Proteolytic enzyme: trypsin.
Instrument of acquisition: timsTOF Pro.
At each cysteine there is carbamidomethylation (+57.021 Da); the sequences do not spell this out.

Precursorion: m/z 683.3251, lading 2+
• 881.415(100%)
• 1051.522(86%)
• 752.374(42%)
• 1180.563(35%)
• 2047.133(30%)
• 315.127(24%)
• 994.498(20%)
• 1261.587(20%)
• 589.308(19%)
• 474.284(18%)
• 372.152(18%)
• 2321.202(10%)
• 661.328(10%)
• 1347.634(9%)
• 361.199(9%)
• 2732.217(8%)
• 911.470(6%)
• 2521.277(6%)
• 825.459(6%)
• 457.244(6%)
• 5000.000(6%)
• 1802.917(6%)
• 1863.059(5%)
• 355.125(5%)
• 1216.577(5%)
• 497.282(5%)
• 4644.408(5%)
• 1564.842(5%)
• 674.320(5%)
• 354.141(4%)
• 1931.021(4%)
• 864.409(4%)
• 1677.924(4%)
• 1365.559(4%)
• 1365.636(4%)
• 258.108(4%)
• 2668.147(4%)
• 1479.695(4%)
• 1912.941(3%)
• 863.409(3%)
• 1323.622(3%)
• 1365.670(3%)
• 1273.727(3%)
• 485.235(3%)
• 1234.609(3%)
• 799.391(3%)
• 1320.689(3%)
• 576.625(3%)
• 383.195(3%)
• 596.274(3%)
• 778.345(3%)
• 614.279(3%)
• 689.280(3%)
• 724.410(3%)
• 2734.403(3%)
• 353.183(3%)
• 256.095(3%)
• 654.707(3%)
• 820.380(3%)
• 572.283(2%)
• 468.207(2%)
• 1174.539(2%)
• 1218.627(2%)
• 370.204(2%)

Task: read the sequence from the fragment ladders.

A precursor at m/z 683.3251 with charge 2+ means a neutral mass of 1364.636 Da.

The y ions, taken from the C-terminus, build up from water plus a proton (19.018):
y2 361.199: +342.181 = possibly R + W
y3 474.284: +113.085 = L/I
y4 589.308: +115.024 = D
y5 752.374: +163.066 = Y
y6 881.415: +129.041 = E
y7 994.498: +113.083 = L/I
y8 1051.522: +57.024 = G
y9 1180.563: +129.041 = E
Remainder from the last y ion to MH+: 185.08 = possibly A + N, or G + Q

b fragments, read from the N-terminus, starting with one proton (1.007):
b? 315.127: +314.120 = possibly Q + W
b? 372.152: +57.025 = G
b? 485.235: +113.083 = L/I
b? 614.279: +129.044 = E

Result: (185.08 Da)EGLEYDL(342.181 Da), incomplete where a mass is shown. I and L are not distinguished.

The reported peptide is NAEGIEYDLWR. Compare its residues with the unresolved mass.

185.08 = NA (calculated 185.080)
342.181 = WR (calculated 342.180)
Total: 1364.636 Da calculated, 1364.636 Da from the precursor.

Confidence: very high
Interpreted peaks:
361.199 y2
474.284 y3
589.308 y4
752.374 y5
881.415 y6
994.498 y7
1051.522 y8
1180.563 y9
315.127 b3
372.152 b4
485.235 b5
614.279 b6
572.283 y4-NH3
863.409 y6-H2O
354.141 b4-H2O
355.125 b4-NH3
468.207 b5-NH3
596.274 b6-H2O
457.244 a5
674.320 p-H2O²⁺
1365.636 p
258.108 int. AEG